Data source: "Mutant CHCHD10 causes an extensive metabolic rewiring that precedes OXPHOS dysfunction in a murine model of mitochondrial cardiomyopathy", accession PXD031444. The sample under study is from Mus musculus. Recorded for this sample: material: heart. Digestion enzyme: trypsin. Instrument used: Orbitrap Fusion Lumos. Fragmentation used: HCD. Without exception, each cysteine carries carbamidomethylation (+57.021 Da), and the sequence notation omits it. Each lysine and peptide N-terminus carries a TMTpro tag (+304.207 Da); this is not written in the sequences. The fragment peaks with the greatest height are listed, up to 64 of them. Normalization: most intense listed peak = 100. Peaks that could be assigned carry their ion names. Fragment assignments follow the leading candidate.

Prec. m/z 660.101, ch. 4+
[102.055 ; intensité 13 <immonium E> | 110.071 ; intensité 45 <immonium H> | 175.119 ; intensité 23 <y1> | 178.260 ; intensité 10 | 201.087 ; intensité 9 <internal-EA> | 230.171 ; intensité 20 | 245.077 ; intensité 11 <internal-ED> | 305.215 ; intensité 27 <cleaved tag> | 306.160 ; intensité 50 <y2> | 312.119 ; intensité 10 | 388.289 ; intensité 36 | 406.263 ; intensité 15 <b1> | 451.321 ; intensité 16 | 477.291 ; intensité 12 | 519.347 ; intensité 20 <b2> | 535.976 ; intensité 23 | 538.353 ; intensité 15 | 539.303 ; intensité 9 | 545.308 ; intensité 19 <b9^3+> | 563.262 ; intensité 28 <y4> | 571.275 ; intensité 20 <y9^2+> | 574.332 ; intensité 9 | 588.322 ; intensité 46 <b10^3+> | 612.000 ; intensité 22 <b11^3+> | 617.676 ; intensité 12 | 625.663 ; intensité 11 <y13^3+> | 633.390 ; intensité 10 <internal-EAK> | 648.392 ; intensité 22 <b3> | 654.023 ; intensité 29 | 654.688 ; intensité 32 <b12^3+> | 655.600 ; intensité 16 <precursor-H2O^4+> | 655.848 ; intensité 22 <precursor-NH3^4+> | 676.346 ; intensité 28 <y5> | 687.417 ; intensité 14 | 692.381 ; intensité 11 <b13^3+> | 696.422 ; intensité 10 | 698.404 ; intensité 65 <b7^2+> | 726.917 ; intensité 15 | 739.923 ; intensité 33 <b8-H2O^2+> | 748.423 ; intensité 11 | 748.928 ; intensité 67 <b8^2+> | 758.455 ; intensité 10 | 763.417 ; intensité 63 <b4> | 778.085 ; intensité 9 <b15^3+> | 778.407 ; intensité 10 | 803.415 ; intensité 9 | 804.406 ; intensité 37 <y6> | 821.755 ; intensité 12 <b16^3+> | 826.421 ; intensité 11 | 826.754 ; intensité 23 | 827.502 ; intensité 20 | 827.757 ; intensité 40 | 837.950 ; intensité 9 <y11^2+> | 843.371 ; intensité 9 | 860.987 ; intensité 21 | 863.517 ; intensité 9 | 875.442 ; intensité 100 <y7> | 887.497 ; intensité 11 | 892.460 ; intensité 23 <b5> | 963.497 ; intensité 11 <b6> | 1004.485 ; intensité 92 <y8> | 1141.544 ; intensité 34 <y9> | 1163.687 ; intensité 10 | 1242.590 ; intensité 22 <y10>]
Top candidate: TLEDEAKTHEAQIQEMR
Est. probability: 99%
Runners-up: none found
Elemental formula: C99[13C]14H187N27[15N]4O38S; Monoisotopic mass: 2636.3725 Da; Bond coverage: 15 of 16; Protein's organism: Mus musculus